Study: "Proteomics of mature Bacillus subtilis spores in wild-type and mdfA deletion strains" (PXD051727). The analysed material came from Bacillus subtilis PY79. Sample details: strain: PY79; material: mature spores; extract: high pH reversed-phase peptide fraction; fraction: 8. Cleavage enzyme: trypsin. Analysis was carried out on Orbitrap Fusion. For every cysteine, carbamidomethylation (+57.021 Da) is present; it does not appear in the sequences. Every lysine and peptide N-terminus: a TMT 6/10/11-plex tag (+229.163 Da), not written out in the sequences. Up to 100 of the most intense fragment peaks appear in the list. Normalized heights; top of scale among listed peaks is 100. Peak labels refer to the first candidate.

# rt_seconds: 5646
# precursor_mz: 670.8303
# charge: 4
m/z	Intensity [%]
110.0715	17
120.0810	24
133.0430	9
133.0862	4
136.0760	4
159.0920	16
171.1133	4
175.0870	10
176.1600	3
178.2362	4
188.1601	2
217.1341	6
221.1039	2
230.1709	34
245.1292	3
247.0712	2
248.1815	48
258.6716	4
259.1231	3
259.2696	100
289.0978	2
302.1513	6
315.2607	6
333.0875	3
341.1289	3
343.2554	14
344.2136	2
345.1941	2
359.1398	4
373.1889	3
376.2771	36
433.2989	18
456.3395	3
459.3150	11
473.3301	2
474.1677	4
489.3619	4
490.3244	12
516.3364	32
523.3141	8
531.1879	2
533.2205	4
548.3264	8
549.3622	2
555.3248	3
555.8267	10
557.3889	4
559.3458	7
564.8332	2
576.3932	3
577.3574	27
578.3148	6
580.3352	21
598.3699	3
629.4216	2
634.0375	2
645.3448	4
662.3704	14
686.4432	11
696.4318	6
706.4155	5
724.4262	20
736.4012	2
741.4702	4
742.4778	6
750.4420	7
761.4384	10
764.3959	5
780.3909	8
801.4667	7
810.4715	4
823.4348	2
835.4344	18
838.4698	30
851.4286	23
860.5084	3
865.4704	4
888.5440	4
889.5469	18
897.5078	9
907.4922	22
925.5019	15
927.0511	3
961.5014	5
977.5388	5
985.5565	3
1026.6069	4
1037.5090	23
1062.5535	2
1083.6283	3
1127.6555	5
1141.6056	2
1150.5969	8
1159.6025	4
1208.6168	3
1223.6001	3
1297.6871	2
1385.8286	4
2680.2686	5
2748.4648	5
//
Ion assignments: 376.28 y1 +K, 523.31 y2 +M[Oxidation], 580.34 y3 +G, 750.44 y5 +GL, 865.47 y6 +D, 1223.60 y9 +PTC, 343.26 b1 +L, 490.32 b2 +F, 577.36 b3 +S, 724.43 b4 +F, 838.47 b5 +N, 925.50 b6 +S, 1297.69 b10, 459.32 y2-CH4SO, 516.34 y3-CH4SO, 629.42 y4-CH4SO, 686.44 y5-CH4SO, 801.47 y6-CH4SO, 961.50 y7-CH4SO, 1062.55 y8-CH4SO, 1159.60 y9-CH4SO, 559.35 b3-H2O, 706.42 b4-H2O, 907.49 b6-H2O, 315.26 a1, 549.36 a3, 696.43 a4, 810.47 a5, 897.51 a6, 289.10 internal GAC, 302.15 internal PFG, 333.09 internal CDG, 341.13 internal CPT-H2O, 359.14 internal CPT, 373.19 internal PFGA, 474.17 internal PTCD, 531.19 internal PTCDG, 533.22 internal PFGAC, 120.08 imm. F, 133.04 imm. C(cam), 230.17 tag ion
Peptide call: LFSFNSPFGACPTCDGLGM[Oxidation]K
Estimated confidence: firm, 99%
Modified residues: oxidation on M19
Chemical formula: C113[13C]8H184N26[15N]2O34S3
Calculated monoisotopic mass: 2679.2901 Da
Precursor error: +0.7 ppm
Matched intensity: 46%
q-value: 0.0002
Protein: UvrABC system protein A (uvrA, O34863)
Measured neutral mass: 2679.292 Da